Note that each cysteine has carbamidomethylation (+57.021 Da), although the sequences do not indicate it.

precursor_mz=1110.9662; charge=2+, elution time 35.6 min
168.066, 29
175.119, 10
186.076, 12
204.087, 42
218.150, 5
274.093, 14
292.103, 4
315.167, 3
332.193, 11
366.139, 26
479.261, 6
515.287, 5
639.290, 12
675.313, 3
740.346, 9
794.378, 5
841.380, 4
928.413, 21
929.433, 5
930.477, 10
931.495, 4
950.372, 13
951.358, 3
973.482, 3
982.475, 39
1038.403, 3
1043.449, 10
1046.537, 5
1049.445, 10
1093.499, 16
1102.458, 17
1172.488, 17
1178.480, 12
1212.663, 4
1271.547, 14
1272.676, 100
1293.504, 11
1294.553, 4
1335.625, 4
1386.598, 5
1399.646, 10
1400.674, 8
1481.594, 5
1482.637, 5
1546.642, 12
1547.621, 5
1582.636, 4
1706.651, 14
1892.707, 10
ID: KSLGECCDVEDSTTCFNAK
Confidence: 0.99
Calculated monoisotopic mass: 2219.9133 Da
Precursor error: +2.0 ppm
Backbone bonds with an ion: 14 of 18
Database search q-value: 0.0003
Protein: Vitamin D-binding protein (GC, P02774)
Residues: 370-388
Neutral mass: 2219.918 Da
Termini: one end was not made by the enzyme
Peak assignments: 218.15 is y2, 332.19 is y3, 479.26 is y4, 639.29 is y5, 740.35 is y6, 841.38 is y7, 928.41 is y8, 1043.45 is y9, 1172.49 is y10, 1271.55 is y11, 1386.60 is y12, 1546.64 is y13, 1706.65 is y14, 1892.71 is y16, 515.29 is b5, 675.31 is b6, 950.37 is b8, 1049.45 is b9, 1178.48 is b10, 1293.50 is b11, 1481.59 is b13, 1582.64 is b14, 315.17 is y3-NH3, 1038.40 is y18-NH3^2, 1102.46 is precursor-NH3^2

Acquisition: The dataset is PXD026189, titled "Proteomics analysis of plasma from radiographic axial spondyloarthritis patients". Sample from Homo sapiens. Plasma depleted of six abundant proteins (Hu6 affinity cartridge), short SDS-PAGE migration, single band excised, trypsin digestion, label-free LC-MS/MS on Q Exactive HF. The sample: material: depleted plasma; treatment: adalimumab; clinical group: axial spondyloarthritis, non-responder. Peptides were generated by digestion with trypsin. Acquisition was done on Q Exactive HF.